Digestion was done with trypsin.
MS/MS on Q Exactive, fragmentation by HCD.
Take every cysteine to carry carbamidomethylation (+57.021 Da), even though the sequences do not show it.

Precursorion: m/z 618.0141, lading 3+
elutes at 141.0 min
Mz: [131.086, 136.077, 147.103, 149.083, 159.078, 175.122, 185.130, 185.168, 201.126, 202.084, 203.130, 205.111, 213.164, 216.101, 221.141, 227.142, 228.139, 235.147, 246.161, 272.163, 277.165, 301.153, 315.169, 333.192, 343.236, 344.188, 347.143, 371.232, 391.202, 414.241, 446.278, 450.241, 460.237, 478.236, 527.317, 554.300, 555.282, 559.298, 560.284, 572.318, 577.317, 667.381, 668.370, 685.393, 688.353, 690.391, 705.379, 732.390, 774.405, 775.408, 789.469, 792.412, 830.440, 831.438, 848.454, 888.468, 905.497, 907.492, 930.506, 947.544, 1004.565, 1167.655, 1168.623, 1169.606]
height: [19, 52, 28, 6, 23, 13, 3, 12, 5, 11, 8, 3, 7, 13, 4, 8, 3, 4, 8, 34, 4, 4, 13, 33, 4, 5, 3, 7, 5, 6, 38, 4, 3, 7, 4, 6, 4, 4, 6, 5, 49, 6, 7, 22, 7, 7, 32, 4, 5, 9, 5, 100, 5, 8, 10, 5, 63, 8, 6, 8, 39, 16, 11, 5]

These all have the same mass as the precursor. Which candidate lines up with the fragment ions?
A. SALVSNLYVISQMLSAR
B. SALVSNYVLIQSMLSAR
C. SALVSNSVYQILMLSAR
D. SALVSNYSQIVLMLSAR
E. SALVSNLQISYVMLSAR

(A)

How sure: very strong
Fragment assignments: imm(Y) (136.077), b2 (159.078), y1 (175.122), int. AL (185.130), int. LV-28 (185.168), int. IS (201.126), int. SN (202.084), int. LV (213.164), int. SQ (216.101), y2 (246.161), b3 (272.163), int. VSN (301.153), int. SNL (315.169), y3 (333.192), a4 (343.236), y6-18^2 (344.188), int. SQM (347.143), b4 (371.232), int. NLY (391.202), int. LVSN (414.241), y4 (446.278), int. SNLY (478.236), b6-18 (554.300), b6-17 (555.282), y5 (577.317), b7-18 (667.381), b7-17 (668.370), b7 (685.393), y6-17 (688.353), y6 (705.379), y13-18^2 (732.390), y7-18 (774.405), y7 (792.412), b8-18 (830.440), b8-17 (831.438), b8 (848.454), y8-17 (888.468), y8 (905.497), b9-17 (930.506), y9 (1004.565)